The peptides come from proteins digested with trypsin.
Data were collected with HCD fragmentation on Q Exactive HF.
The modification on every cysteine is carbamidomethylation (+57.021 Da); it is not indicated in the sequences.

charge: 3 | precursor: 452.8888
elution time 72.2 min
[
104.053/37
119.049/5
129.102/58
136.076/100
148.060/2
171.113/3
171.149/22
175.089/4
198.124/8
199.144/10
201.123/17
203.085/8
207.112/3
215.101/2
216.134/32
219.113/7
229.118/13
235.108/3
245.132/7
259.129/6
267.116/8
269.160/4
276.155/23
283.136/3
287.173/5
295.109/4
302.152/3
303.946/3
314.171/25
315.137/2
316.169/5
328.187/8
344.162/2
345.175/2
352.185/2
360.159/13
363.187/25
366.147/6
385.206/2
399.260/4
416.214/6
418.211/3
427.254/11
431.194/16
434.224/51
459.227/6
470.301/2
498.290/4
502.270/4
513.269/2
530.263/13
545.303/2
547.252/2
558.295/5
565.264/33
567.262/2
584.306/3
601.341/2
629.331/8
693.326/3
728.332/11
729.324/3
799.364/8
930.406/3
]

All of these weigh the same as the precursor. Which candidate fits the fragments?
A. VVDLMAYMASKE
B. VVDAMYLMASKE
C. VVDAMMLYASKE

A

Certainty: 99%
Fragment matches:
imm M	104.053
imm Y	136.076
y(1)	148.060
a(2)	171.149
internal-MA-CO	175.089
internal-SK-H2O	198.124
b(2)	199.144
internal-DL-CO	201.123
internal-MA	203.085
internal-AY-CO	207.112
internal-VD	215.101
internal-SK	216.134
internal-DL	229.118
internal-AY	235.108
internal-LM	245.132
y(2)-NH3	259.129
internal-YM-CO	267.116
internal-ASK-H2O	269.160
y(2)	276.155
y(5)++	283.136
internal-ASK	287.173
internal-YM	295.109
b(3)	314.171
internal-LMA	316.169
internal-VDL	328.187
y(3)-H2O	345.175
internal-DLM	360.159
y(3)	363.187
internal-MAY	366.147
a(4)	399.260
y(4)-H2O	416.214
internal-MASK	418.211
b(4)	427.254
internal-DLMA	431.194
y(4)	434.224
internal-VDLM	459.227
y(5)-H2O	547.252
b(5)	558.295
y(5)	565.264
a(6)	601.341
b(6)	629.331
y(6)	728.332
y(7)	799.364
y(8)	930.406